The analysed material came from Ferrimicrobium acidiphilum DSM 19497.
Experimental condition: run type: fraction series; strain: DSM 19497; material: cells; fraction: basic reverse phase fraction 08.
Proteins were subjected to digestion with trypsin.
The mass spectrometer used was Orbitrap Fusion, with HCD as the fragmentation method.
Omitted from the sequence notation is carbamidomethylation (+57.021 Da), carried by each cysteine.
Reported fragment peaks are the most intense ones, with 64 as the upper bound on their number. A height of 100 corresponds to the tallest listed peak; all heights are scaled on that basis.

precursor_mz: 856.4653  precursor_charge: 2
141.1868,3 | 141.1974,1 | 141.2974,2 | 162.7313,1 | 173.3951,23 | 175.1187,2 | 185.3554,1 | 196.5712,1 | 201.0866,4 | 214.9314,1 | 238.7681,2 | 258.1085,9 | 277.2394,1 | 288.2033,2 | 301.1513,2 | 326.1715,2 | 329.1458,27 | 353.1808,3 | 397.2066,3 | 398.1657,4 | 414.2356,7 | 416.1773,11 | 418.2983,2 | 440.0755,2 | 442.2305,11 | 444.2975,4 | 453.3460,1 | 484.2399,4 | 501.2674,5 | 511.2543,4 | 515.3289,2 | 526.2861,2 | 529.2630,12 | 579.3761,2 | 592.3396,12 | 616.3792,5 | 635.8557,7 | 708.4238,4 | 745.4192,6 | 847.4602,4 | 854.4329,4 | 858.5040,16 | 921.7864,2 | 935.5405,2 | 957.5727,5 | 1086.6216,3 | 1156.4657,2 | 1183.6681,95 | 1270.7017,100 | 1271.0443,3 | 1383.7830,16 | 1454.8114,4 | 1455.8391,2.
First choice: GAQ(deam)AISPEVLETAGVIR, probability 0.95
PTMs: deamidation on Q3; Precursor mass error: +0.5 ppm; Bond coverage: 13 of 16; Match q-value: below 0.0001; Protein: Large ribosomal subunit protein uL15 (rplO, A0A0D8FX62); Location: 89-105; Taxon: Ferrimicrobium acidiphilum; Measured neutral mass: 1710.916 Da; Order not shown by the fragments: G1-Q3, G14-V15
Fragment ions: 175.1187 -> y(1), 201.0866 -> internal-AQ(deam), 258.1085 -> b(3), 288.2033 -> y(2), 301.1513 -> a(4), 326.1715 -> internal-PEV, 329.1458 -> b(4), 414.2356 -> a(5), 442.2305 -> b(5), 444.2975 -> y(4), 501.2674 -> a(6), 511.2543 -> b(6)-H2O, 515.3289 -> y(5), 529.2630 -> b(6), 592.3396 -> y(11)++, 616.3792 -> y(6), 635.8557 -> y(12)++, 745.4192 -> y(7), 847.4602 -> p-H2O++, 854.4329 -> b(9), 858.5040 -> y(8), 957.5727 -> y(9), 1086.6216 -> y(10), 1183.6681 -> y(11), 1270.7017 -> y(12), 1383.7830 -> y(13), 1454.8114 -> y(14)